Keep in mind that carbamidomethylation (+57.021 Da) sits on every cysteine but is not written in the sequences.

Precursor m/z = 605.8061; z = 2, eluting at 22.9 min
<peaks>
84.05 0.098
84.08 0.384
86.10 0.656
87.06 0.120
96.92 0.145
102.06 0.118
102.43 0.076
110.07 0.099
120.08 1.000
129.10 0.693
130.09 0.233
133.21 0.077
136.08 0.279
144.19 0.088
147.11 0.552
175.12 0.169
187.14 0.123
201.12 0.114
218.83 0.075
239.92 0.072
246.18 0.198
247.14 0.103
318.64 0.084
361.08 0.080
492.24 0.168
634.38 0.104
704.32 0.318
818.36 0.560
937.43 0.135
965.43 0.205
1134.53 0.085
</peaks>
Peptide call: RGMFPDNFVK
Estimated probability: 99%
Error: +1.0 ppm
Share of listed intensity explained: 63%
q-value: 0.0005
Protein match: CD2-associated protein (CD2AP, Q9Y5K6)
Location: 46-55
Protein's organism: Homo sapiens
Observed mass: 1209.598 Da
Order not fixed by the main ion series: R1-F4, P5-D6
Explained peaks:
<peaks>
84.05 0.098 n/a
84.08 0.384 imm K-NH3
86.10 0.656 n/a
87.06 0.120 imm N
96.92 0.145 n/a
102.06 0.118 n/a
102.43 0.076 n/a
110.07 0.099 n/a
120.08 1.000 imm F
129.10 0.693 y1-H2O
130.09 0.233 y1-NH3
133.21 0.077 n/a
136.08 0.279 n/a
144.19 0.088 n/a
147.11 0.552 y1
175.12 0.169 n/a
187.14 0.123 n/a
201.12 0.114 n/a
218.83 0.075 n/a
239.92 0.072 n/a
246.18 0.198 y2
247.14 0.103 int. FV
318.64 0.084 n/a
361.08 0.080 n/a
492.24 0.168 b4
634.38 0.104 n/a
704.32 0.318 b6
818.36 0.560 b7
937.43 0.135 n/a
965.43 0.205 b8
1134.53 0.085 n/a
</peaks>

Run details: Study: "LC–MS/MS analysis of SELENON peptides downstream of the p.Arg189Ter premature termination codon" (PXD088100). The sample originates from Homo sapiens. Sample details: strain: HEK293; material: cultured cells; genotype: expressing SELENON R189* nonsense variant (FLAG-tagged); treatment: sodium selenite; dose: 1 µM; extract: FLAG immunoprecipitation, gel-separated. Protein cleavage by trypsin. The spectra come from Q Exactive, and fragmentation was by HCD.